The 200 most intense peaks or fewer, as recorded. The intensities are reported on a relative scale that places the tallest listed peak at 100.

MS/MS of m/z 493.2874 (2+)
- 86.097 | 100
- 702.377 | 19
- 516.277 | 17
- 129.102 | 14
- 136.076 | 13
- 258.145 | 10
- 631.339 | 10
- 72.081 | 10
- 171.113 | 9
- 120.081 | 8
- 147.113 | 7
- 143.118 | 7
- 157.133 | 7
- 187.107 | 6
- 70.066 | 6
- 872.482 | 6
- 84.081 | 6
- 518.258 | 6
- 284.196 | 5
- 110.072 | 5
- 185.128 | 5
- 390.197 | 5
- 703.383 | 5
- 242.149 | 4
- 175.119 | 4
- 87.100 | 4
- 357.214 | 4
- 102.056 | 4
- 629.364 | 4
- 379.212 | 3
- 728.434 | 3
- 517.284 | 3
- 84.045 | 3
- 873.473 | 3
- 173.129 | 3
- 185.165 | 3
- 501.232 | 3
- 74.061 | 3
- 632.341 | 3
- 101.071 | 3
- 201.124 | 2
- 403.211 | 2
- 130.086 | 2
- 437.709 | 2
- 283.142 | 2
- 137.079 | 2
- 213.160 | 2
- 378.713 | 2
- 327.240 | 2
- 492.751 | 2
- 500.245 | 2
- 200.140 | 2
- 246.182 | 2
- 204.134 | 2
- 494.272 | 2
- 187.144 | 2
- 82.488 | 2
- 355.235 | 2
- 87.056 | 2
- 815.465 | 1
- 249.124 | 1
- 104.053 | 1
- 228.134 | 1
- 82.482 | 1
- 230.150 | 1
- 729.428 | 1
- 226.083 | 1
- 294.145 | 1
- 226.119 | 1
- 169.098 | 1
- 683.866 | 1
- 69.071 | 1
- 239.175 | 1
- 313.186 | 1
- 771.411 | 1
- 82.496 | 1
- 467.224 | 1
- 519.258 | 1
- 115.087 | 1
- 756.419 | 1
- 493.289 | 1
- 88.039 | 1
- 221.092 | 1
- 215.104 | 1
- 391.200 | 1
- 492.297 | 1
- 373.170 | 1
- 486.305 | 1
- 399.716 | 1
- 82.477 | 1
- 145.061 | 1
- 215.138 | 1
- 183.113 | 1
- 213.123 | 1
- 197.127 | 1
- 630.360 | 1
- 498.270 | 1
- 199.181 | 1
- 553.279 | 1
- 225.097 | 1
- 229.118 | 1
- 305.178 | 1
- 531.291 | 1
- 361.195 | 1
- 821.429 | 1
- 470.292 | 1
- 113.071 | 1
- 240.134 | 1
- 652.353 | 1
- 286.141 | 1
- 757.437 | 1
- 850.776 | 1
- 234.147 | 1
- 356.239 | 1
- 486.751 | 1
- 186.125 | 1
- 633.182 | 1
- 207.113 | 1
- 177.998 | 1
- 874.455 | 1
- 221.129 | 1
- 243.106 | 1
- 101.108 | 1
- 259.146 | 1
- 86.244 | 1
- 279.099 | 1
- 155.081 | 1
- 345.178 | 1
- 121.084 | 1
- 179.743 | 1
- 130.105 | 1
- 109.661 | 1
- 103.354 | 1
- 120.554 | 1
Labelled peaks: immonium K-NH3 at 84.08, immonium L/I at 86.10, immonium N at 87.06, immonium L/I iso1 at 87.10, immonium D at 88.04, immonium K at 101.11, y_1-H2O at 129.10, y_1-NH3 at 130.09, y_1-H2O iso1 at 130.11, a_2 at 143.12, y_1 at 147.11, int(IA-CO) at 157.13, b_2 at 171.11, int(IA) at 185.13, int(ID-CO) at 201.12, int(ID) at 229.12, int(GIA) at 242.15, b_3 at 284.20, a_4 at 327.24, b_4 at 355.24, b_4 iso1 at 356.24, p++ at 493.29, y_5-H2O at 500.25, y_5-NH3 at 501.23, y_5 at 518.26, y_5 iso1 at 519.26, y_6 at 631.34, y_6 iso1 at 632.34, y_7 at 702.38, y_7 iso1 at 703.38, y_8 at 815.47, y_9 at 872.48
Possible identities:
1) IGIAIDAANK (fairly high)
Molecular formula: C43H76N12O14 | Mass error: -0.2 ppm | Share of listed intensity explained: 55% | Backbone bonds with an ion: 6 of 9

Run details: Peptides were generated by digestion with trypsin.